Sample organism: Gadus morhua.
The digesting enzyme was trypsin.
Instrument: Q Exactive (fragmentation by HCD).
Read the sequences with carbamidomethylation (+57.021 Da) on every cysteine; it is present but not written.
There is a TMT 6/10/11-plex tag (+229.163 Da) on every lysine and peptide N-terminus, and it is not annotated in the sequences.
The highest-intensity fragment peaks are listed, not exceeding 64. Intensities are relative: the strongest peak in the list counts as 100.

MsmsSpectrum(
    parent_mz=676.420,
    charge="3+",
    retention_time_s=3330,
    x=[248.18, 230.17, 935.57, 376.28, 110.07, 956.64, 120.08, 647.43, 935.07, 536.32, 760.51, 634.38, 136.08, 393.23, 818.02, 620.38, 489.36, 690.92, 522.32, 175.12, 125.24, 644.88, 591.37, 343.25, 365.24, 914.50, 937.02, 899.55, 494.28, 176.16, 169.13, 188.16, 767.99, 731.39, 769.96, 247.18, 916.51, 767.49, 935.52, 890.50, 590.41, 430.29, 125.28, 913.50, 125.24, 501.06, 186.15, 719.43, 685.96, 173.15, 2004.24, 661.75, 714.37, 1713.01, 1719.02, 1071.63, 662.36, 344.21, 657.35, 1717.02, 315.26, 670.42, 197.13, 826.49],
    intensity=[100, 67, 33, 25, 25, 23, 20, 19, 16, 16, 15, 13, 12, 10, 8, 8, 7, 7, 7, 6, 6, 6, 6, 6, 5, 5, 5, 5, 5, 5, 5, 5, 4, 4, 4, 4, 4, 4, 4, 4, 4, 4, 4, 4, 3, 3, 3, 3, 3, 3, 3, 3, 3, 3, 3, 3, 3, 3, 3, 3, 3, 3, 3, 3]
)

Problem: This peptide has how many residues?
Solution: Residue count: 12.

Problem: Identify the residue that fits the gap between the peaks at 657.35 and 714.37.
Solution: The two peaks differ by 57.02; this matches glycine (G), residue mass 57.02.

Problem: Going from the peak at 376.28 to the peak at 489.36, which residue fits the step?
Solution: A difference of 113.08 is observed; it matches leucine or isoleucine (L/I), residue mass 113.08.

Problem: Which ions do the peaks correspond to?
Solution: y1 +K (376.28); y2 +I (489.36); y3 +T (590.41); y4 +G (647.43); y5 +L (760.51); y7 +PV (956.64); y9++ +GK (685.96); y10++ +Y (767.49); y11++ +T (818.02); b1 +Y (393.23); b2 +T (494.28); b3 +Y (657.35); b4 +G (714.37); b5 +K (1071.63); b5++ (536.32); b7++ +PV (634.38); b8++ +L (690.92); b9++ +G (719.43); b10++ +T (769.96); b11++ +I (826.49); a1 (365.24); precursor-H2O+++ (670.42); Imm-Y (136.08); tag ion (230.17); y10++ isotope (767.99)

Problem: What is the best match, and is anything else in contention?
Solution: YTYGKPVLGTIK
Estimated confidence: confident
Not ruled out: none

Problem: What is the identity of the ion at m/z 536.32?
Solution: It is b5++ at m/z 536.32: the first 5 residues (YTYGK), charge 2+.

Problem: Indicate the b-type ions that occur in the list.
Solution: b1, b2, b3, b4, b5, b7, b8, b9, b10 and b11.

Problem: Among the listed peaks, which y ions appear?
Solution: y1, y2, y3, y4, y5, y7, y9, y10 and y11.

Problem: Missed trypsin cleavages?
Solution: The peptide contains none.